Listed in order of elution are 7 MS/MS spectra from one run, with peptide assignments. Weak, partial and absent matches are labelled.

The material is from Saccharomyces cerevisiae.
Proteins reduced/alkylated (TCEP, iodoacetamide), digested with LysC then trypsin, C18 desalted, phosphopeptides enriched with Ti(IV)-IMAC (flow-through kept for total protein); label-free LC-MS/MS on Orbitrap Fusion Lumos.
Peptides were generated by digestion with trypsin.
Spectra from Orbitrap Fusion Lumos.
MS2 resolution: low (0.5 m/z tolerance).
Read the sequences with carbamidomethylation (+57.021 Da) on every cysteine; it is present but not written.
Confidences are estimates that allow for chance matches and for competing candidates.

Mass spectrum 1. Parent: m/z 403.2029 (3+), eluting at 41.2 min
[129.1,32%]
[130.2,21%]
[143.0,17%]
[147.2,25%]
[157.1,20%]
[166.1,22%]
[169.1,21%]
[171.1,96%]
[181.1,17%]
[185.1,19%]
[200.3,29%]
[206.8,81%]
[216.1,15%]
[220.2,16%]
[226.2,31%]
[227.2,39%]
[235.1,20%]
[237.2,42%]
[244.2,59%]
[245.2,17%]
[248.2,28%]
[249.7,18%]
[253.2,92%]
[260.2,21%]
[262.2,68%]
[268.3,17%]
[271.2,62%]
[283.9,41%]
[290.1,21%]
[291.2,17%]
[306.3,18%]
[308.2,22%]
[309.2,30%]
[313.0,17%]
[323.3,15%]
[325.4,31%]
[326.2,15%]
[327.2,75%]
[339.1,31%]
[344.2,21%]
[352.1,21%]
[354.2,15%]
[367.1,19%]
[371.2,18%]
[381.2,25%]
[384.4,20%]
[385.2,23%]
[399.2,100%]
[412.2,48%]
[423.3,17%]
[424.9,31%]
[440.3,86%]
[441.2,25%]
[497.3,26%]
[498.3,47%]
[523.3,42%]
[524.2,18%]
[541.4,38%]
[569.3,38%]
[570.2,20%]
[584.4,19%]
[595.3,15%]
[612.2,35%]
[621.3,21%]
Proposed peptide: SRT[Phospho]LTAVHDK
How sure: low, 60%
Also possible: SRTLT[Phospho]AVHDK, very low, 20%; S[Phospho]RTLTAVHDK, very low, 15%
Fragment matches under the best match:
  399.2 y3
  440.3 b4-H3PO4
  327.2 b3-H3PO4
  262.2 y2
  271.2 b5-H3PO4^2
  244.2 b2
  498.3 y4
  569.3 y5
  129.1 y1-H2O
  424.9 b8-H3PO4^2
  226.2 b2-H2O
  147.2 y1
  441.2 b4-H3PO4 M+1
  381.2 y3-H2O
  621.3 b5-H2O
  216.1 a2

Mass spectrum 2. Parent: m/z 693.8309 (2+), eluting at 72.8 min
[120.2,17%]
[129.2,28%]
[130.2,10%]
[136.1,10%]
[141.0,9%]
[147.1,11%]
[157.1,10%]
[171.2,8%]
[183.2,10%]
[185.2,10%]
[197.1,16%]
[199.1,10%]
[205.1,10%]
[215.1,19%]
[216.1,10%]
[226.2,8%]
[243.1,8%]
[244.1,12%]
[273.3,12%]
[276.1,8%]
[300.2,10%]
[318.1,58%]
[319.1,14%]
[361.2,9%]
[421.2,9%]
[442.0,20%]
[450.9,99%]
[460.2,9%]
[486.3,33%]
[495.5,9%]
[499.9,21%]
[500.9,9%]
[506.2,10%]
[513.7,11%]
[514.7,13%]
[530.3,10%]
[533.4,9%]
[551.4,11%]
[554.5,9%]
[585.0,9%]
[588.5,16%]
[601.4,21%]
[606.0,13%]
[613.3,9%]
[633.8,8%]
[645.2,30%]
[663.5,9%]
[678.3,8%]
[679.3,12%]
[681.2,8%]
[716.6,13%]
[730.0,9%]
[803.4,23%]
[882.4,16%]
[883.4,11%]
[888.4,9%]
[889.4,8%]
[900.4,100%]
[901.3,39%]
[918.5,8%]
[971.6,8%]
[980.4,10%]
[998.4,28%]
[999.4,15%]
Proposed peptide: LGFAPSDAAS[Phospho]RSK
How sure: low, 50%
Also possible: LGFAPSDAASRS[Phospho]K, very low, 35%
Source protein: RNA annealing protein YRA2 (YRA2, P36036)
Fragment matches under the best match:
  900.4 y9-H3PO4
  450.9 y9-H3PO4^2
  318.1 b3
  901.3 y8
  486.3 b5
  645.2 precursor-H3PO4^2
  129.2 y1-H2O
  998.4 y9
  803.4 y8-H3PO4
  601.4 y6-H3PO4
  499.9 y9^2
  120.2 immonium F
  999.4 y9 M+1
  147.1 y1
  530.3 y5-H3PO4
  300.2 b3-H2O
  361.2 a4
  171.2 b2
  971.6 y10-H3PO4

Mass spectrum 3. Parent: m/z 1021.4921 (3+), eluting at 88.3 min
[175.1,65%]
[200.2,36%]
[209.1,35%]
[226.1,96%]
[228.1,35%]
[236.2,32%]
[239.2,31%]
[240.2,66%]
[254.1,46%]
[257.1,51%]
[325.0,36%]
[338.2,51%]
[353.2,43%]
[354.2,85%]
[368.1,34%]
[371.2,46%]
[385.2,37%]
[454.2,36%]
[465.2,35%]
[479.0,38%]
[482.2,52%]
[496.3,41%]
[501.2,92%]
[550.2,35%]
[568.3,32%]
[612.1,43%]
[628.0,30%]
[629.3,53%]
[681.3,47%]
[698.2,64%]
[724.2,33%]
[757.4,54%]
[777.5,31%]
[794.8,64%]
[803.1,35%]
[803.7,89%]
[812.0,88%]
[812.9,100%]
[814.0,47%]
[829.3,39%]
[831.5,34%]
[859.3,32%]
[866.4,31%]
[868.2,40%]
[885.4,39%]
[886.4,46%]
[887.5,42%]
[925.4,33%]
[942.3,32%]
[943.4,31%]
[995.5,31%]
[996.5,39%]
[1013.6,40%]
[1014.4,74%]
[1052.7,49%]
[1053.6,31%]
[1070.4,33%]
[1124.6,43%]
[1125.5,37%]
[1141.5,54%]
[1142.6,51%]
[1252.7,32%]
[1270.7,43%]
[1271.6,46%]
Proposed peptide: NGNDSNINIQPSSVPQQQQQQQQYYR
How sure: fairly high, 90%
Also possible: none
Backbone bonds with an ion: 12 of 25; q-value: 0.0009; Source protein: Uncharacterized protein YMR124W (YMR124W, P39523); Stretches of unproven order: N1-N8, P11-S12, S13-Q18
Fragment matches:
  501.2 y3
  175.1 y1
  757.4 y5
  1141.5 y8
  629.3 y4
  338.2 y2
  1013.6 y7
  885.4 y6
  829.3 b8
  1070.4 b10
  942.3 b9
  628.0 b12^2

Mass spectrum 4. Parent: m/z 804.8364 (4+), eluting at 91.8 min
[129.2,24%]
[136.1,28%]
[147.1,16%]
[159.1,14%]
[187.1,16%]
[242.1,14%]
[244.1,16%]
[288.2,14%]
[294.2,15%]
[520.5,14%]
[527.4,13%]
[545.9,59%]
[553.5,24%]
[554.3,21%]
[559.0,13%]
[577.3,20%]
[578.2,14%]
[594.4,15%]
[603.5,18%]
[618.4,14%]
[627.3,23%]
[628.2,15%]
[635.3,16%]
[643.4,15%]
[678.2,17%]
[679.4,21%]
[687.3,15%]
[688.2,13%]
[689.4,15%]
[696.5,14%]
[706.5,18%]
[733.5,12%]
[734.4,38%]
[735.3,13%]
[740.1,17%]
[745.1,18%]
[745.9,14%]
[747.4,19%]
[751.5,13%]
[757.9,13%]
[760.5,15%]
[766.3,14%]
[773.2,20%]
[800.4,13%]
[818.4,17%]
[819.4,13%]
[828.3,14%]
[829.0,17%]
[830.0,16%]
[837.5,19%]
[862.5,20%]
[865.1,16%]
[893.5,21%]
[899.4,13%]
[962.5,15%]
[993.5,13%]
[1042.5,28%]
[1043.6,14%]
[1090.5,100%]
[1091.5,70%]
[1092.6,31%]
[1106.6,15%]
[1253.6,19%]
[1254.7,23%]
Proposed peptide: M[Oxidation]S[Phospho]DEEHTFETADAGSSATYPMQCSALRK
How sure: medium, 65%
Also possible: M[Oxidation]SDEEHTFET[Phospho]ADAGSSATYPMQCSALRK, very low, 20%; M[Oxidation]SDEEHT[Phospho]FETADAGSSATYPMQCSALRK, very low, 10%
Source protein: Eukaryotic translation initiation factor 5A-1 (HYP2, P23301)
Fragment matches under the best match:
  1090.5 y9
  1091.5 y9 M+1
  545.9 y9^2
  734.4 y6
  136.1 immonium Y
  129.2 y1-H2O
  627.3 y10^2
  862.5 y7
  1253.6 y10
  603.5 b10-H3PO4^2
  829.0 y15^2
  147.1 y1
  760.5 b14-H3PO4^2
  696.5 b12-H3PO4^2
  828.3 b7-H3PO4
  559.0 b4
  993.5 y8
  735.3 y6 M+1

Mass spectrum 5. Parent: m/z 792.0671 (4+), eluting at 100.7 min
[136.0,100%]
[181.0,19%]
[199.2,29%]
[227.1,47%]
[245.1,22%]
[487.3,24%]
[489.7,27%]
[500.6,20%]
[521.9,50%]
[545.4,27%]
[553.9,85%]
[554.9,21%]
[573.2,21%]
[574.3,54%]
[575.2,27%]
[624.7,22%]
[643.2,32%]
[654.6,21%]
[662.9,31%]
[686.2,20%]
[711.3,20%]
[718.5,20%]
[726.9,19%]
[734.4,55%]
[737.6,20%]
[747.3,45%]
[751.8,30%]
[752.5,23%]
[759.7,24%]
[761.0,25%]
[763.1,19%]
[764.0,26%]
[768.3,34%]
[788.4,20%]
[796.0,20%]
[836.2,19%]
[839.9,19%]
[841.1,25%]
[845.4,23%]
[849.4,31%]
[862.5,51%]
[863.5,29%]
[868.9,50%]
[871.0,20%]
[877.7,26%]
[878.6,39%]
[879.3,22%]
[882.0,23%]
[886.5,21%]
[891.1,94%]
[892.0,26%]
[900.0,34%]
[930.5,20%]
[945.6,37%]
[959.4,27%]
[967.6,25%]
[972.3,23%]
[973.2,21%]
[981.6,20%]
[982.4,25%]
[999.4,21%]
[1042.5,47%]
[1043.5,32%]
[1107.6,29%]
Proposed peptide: S[Phospho]DEEHTFETADAGSS[Phospho]ATYPM[Oxidation]QCSALRK
How sure: very low, 20%
Also possible: S[Phospho]DEEHTFETADAGS[Phospho]SATYPM[Oxidation]QCSALRK, very low, 20%; SDEEHT[Phospho]FETADAGS[Phospho]SATYPM[Oxidation]QCSALRK, very low, 5%; S[Phospho]DEEHT[Phospho]FETADAGSSATYPM[Oxidation]QCSALRK, very low, 5%
Fragment matches under the best match:
  136.0 immonium Y
  553.9 y9^2
  734.4 y6
  574.3 y5
  862.5 y7
  747.3 y20^3
  900.0 b17-H3PO4^2
  849.4 b16-H3PO4^2
  863.5 y7 M+1
  575.2 y5 M+1
  487.3 y4
  845.4 y7-NH3
  981.6 b18-H3PO4^2
  726.9 b13-H2O^2

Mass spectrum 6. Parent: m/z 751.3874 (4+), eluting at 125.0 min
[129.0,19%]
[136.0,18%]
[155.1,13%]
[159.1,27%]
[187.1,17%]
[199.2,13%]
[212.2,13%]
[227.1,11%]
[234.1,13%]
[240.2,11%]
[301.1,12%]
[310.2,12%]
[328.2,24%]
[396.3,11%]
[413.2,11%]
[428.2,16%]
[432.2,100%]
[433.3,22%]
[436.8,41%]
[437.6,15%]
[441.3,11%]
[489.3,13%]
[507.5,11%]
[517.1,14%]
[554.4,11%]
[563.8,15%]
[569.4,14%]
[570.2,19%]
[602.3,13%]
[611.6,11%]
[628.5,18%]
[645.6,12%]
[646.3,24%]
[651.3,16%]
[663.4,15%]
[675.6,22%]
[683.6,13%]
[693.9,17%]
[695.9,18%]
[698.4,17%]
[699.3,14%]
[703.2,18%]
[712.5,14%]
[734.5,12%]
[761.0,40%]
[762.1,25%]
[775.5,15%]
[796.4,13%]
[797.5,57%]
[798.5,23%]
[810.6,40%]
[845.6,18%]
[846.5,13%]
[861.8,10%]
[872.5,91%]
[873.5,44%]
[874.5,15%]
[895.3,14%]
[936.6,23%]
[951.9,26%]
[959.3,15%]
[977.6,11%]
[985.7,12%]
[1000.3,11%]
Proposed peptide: RNSLVKVPT[Phospho]VGS[Phospho]YGVAGATLPETIPTSK
How sure: medium, 65%
Also possible: RNSLVKVPT[Phospho]VGSY[Phospho]GVAGATLPETIPTSK, very low, 20%; RNSLVKVPTVGS[Phospho]Y[Phospho]GVAGATLPETIPTSK, very low, 15%
Source protein: Increased sodium tolerance protein 2 (IST2, P38250)
Fragment matches under the best match:
  432.2 y4
  872.5 y8
  797.5 b7
  873.5 y8 M+1
  436.8 y8^2
  761.0 b14-H3PO4^2
  810.6 b15-H3PO4^2
  646.3 y6
  798.5 b7 M+1
  433.3 y4 M+1
  570.2 b5
  129.0 a1 or y1-H2O
  136.0 immonium Y
  698.4 b6
  775.5 y7
  489.3 b9-H3PO4^2
  234.1 y2
  977.6 b9-H3PO4

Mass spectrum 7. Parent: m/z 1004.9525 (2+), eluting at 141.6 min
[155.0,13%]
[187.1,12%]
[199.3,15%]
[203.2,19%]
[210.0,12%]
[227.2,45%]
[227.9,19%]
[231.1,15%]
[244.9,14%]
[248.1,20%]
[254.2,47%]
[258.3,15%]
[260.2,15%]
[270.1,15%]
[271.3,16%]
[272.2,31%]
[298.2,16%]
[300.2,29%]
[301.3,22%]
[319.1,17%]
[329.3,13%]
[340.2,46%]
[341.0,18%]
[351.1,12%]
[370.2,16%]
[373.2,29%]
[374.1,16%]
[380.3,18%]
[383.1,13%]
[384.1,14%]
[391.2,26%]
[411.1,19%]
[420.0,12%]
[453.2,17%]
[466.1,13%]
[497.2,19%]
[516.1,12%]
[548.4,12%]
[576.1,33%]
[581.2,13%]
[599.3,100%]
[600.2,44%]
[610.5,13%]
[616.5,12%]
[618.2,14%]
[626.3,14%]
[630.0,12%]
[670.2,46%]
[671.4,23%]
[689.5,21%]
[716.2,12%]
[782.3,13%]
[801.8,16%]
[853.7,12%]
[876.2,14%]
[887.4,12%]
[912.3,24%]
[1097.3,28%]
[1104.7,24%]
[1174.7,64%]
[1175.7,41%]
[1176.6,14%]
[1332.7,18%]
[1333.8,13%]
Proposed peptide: TS[Phospho]TFCGTPEFMAPEILK
How sure: low, 45%
Also possible: TST[Phospho]FCGTPEFMAPEILK, very low, 35%; T[Phospho]STFCGTPEFMAPEILK, very low, 15%
Source protein: Protein kinase C-like 1 (PKC1, P24583)
Fragment matches under the best match:
  599.3 y5
  1174.7 y10
  670.2 y6
  600.2 y5 M+1
  1175.7 y10 M+1
  272.2 b3-H3PO4
  373.2 y3
  671.4 y6 M+1
  1332.7 y12
  370.2 b3
  260.2 y2
  1333.8 y12 M+1
  716.2 b6-H2O